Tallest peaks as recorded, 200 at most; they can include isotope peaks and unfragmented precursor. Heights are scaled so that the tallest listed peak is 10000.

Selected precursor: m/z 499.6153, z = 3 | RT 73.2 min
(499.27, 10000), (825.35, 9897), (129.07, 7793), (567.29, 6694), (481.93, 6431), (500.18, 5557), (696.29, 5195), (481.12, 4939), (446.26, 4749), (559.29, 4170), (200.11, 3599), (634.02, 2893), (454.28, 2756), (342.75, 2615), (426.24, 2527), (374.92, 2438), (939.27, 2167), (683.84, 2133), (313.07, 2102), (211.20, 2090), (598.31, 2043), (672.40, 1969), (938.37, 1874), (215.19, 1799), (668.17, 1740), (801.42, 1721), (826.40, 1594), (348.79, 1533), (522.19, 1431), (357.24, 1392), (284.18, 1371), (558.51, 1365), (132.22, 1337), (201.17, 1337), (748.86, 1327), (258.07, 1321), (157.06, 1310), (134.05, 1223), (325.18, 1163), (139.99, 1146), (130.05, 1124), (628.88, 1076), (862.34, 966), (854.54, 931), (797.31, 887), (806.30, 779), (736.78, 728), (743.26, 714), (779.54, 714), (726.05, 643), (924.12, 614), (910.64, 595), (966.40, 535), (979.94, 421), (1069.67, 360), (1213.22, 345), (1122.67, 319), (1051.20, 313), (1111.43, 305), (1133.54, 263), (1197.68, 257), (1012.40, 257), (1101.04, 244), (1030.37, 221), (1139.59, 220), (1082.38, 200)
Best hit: ARPELEELLAKLN[Deamidated] (99%)
PTMs: deamidation on N13 | Elemental formula: C66H113N17O22 | Organism: Mus musculus | Measured neutral mass: 1495.824 Da | Order taken from the database: A1-P3, K11-L12
Ions assigned:
- 134.05: y1
- 200.11: a2
- 284.18: b5 2+
- 325.18: b3
- 348.79: b6 2+
- 357.24: y3-H2O
- 426.24: a4
- 446.26: y4
- 454.28: b4
- 522.19: y9 2+
- 559.29: y5
- 567.29: b5
- 672.40: y6
- 696.29: b6
- 801.42: y7
- 825.35: b7
- 826.40: b7 M+1
- 938.37: b8
- 1122.67: b10

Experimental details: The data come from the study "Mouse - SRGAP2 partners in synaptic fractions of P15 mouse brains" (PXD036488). The sample comes from Mus musculus. Synaptic membranes were prepared by subcellular fractionation and solubilised in CHAPS, then co-immunoprecipitated with antibody cross-linked to protein G magnetic beads. Proteins were digested on the beads with trypsin/LysC and desalted on C18 StageTips. LC-MS/MS was run on an Orbitrap Fusion. Recorded for this sample: strain: Swiss; material: brain synaptic membrane fraction; time: postnatal day 15; extract: co-immunoprecipitation, on-bead tryptic digest. The protein sample was treated with trypsin for digestion. Note that the data were acquired on Orbitrap Fusion with HCD fragmentation. Fragment m/z values are accurate only to about 0.5.